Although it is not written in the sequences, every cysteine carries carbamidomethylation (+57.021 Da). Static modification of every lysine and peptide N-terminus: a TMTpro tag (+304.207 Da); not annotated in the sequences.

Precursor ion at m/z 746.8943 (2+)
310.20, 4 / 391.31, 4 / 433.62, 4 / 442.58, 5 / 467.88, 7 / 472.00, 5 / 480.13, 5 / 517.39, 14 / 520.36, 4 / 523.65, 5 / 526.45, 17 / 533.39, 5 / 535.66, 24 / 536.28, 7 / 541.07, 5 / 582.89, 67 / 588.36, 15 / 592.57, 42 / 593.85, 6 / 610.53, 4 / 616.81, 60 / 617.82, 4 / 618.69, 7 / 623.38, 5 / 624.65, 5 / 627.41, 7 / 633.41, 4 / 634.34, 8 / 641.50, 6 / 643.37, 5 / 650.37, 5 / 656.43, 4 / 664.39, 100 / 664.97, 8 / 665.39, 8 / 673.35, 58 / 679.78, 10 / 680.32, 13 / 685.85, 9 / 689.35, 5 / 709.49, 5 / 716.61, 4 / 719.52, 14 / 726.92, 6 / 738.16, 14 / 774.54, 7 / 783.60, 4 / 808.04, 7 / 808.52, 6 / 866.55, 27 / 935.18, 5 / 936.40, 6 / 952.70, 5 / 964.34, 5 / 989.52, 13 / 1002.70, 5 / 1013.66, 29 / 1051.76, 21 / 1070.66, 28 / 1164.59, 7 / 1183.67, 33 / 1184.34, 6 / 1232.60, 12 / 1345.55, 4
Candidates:
  EVWFFGLQY, 99%
Monoisotopic mass: 1491.7723 Da
Error: +1.2 ppm
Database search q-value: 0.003
Neutral mass: 1491.774 Da
Order taken from the database: E1-V2, Q8-Y9
Fragment ions: 310.20 -> y2; 533.39 -> b2; 627.41 -> y5; 719.52 -> b3; 738.16 -> parent-H2O^2; 774.54 -> y6; 866.55 -> b4; 1013.66 -> b5; 1070.66 -> b6; 1183.67 -> b7

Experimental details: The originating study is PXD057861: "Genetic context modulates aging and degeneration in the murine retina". Origin (species): Mus musculus. Conditions of this sample: material: retina; mixed conditions: nine mouse strains at 4, 12 and 18 months, both sexes, plus pooled carrier channel. Peptides were produced with trypsin as the protease. Peptides were fragmented with CID and the spectra were recorded on Orbitrap Eclipse. MS2 resolution: low (0.5 m/z tolerance).